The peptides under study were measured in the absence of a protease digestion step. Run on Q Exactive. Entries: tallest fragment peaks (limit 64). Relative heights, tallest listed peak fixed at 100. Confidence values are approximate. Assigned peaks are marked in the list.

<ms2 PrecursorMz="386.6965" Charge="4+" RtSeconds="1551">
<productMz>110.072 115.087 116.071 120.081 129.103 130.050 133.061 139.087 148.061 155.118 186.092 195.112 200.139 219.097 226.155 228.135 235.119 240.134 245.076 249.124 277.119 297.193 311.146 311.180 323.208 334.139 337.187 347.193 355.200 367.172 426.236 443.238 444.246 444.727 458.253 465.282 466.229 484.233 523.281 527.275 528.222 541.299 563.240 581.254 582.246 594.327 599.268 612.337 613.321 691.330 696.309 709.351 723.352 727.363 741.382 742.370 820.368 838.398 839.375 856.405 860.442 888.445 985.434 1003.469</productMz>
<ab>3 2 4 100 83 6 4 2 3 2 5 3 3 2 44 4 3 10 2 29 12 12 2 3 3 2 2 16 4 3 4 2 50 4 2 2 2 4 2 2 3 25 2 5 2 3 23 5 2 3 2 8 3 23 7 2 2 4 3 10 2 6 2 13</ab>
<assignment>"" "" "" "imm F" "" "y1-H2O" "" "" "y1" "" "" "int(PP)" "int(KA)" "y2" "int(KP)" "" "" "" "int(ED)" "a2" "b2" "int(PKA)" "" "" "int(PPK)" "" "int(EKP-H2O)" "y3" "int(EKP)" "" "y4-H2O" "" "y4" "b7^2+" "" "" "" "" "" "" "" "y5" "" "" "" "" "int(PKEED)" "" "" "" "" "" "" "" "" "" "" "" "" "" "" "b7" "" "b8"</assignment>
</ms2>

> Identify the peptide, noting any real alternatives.
1) FEKPKEEDPPKAE (firm)

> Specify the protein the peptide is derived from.
Enamelin (ENAM, Q9NRM1), residues 224 to 236.